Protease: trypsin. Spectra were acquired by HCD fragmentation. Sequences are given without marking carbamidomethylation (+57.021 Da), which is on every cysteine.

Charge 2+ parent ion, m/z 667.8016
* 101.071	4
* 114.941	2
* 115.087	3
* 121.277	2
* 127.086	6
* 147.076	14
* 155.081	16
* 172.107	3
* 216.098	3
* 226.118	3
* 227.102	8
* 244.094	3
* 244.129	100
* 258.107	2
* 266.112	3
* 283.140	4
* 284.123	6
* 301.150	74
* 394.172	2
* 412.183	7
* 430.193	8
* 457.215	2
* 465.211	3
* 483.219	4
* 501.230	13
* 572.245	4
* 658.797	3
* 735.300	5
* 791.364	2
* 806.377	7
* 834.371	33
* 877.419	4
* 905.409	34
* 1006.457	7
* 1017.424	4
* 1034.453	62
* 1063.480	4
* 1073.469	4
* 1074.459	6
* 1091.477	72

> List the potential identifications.
NEGRDYVAEGPQ
Assignment confidence: 0.99

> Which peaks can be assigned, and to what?
y2 at 244.129; y3 at 301.150; b10 at 1091.477; b9 at 1034.453; b8 at 905.409; b7 at 834.371; int. GP at 155.081; y1 at 147.076; y5 at 501.230; y4 at 430.193; y2-NH3 at 227.102; a7 at 806.377; y4-H2O at 412.183; a9 at 1006.457; int. GP-CO at 127.086; y3-NH3 at 284.123; b6 at 735.300; a8 at 877.419; y3-H2O at 283.140; y5-H2O at 483.219; a10 at 1063.480; b10-H2O at 1073.469; Imm-Q at 101.071; b5 at 572.245; b9-NH3 at 1017.424; y2-H2O at 226.118; a2 at 216.098; b2 at 244.094; precursor-H2O 2+ at 658.797; b4 at 457.215; int. AEG at 258.107